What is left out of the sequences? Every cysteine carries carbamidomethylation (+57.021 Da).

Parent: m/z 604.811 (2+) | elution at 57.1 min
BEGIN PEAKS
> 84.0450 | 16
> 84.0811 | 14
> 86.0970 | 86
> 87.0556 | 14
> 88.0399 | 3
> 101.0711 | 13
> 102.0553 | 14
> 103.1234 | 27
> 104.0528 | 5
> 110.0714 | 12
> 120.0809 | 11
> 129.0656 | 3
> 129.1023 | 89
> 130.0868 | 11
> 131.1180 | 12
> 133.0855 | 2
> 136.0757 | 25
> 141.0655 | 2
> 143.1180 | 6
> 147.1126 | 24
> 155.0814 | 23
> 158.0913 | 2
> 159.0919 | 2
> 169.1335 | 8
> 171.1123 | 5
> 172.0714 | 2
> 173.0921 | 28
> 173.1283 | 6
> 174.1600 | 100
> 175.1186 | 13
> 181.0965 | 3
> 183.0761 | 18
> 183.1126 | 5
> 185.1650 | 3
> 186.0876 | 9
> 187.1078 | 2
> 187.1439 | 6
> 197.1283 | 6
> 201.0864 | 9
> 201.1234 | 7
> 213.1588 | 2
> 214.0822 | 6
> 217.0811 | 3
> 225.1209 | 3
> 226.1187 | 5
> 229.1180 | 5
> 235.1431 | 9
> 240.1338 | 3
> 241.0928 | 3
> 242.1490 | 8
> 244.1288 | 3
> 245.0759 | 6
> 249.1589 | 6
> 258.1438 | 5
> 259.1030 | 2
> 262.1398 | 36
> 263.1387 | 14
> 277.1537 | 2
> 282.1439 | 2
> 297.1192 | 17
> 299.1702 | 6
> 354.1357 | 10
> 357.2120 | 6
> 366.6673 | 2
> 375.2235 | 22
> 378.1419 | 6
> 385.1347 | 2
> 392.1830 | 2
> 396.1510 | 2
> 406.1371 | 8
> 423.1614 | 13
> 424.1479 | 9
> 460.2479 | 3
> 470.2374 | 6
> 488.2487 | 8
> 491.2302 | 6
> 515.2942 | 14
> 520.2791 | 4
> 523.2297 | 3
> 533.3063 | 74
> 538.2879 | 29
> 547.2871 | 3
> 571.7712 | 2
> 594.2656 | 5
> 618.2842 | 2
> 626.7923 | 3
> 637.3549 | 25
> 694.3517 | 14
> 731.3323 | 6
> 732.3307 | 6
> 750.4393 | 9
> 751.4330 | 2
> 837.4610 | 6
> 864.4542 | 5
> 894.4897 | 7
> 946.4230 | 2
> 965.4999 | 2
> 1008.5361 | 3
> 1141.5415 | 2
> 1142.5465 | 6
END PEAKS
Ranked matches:
* EANGSIVYLDK | 99%
Elemental formula: C53H85N13O19
Calculated mass: 1207.6085 Da
Share of listed intensity explained: 48%
Bonds covered: 8 of 10
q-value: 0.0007
Neutral mass: 1207.607 Da
Order taken from the database: E1-A2, G4-S5
Interpreted peaks: 84.0450 = imm E-H2O, 84.0811 = imm K-NH3, 86.0970 = imm L/I, 87.0556 = imm N, 88.0399 = imm D, 102.0553 = a1, 129.1023 = y1-H2O, 130.0868 = y1-NH3, 136.0757 = imm Y, 147.1126 = y1, 173.0921 = a2, 183.0761 = b2-H2O, 201.0864 = b2, 240.1338 = int GSI-H2O, 241.0928 = int NGS-H2O, 244.1288 = y2-H2O, 258.1438 = int GSI, 259.1030 = int NGS, 262.1398 = y2, 263.1387 = y2 iso1, 297.1192 = b3-H2O, 357.2120 = y3-H2O, 375.2235 = y3, 392.1830 = int YLD, 520.2791 = y4-H2O, 538.2879 = y4, 637.3549 = y5, 750.4393 = y6, 751.4330 = y6 iso1, 894.4897 = y8, 1008.5361 = y9
Looks chimeric with: LQQGLQPVVDHATCSR [z=3] - 175.1186 = y1, 242.1490 = b2, 523.2297 = y4, 594.2656 = y5, 731.3323 = y6, 1141.5415 = y10

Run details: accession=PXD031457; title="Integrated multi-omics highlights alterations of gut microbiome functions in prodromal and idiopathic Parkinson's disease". Conditions of this sample: organism: human gut metagenome; material: feces. The peptides result from digestion with trypsin. The peptides were measured on Q Exactive HF.